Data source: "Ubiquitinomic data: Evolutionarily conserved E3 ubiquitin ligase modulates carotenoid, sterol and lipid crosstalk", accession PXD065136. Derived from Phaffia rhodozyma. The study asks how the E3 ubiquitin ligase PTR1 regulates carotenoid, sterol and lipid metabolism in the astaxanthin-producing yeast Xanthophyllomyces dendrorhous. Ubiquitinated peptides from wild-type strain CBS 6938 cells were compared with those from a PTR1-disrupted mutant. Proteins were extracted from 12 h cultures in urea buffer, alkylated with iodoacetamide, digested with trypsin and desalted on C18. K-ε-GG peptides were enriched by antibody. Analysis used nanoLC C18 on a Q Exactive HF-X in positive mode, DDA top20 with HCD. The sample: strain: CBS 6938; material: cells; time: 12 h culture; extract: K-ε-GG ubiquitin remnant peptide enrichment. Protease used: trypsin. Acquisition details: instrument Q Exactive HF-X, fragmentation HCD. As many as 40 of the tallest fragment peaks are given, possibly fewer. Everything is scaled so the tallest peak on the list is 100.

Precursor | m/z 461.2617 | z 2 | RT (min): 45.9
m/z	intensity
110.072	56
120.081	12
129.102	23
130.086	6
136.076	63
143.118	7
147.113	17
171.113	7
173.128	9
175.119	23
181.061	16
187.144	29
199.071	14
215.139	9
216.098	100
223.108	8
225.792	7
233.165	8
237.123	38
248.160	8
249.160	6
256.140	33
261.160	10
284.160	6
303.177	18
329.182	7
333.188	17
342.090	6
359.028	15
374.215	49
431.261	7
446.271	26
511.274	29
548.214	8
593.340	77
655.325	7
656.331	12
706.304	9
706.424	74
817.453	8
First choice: SQIFLASR
Confidence in the match: 99%
PTMs: none
Matched intensity: 42%
Bond coverage: 5 of 7
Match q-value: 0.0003
Source protein: NADH:ubiquinone oxidoreductase, NDUFA9/39kDa subunit (A0A0F7SWF4)
Peak labels:
- 175.119: y1
- 333.188: y3
- 446.271: y4
- 593.340: y5
- 706.424: y6
- 216.098: b2
- 329.182: b3
- 817.453: y7-17
- 199.071: b2-17
- 233.165: internal-IF-28
- 261.160: internal-IF
- 120.081: immonium F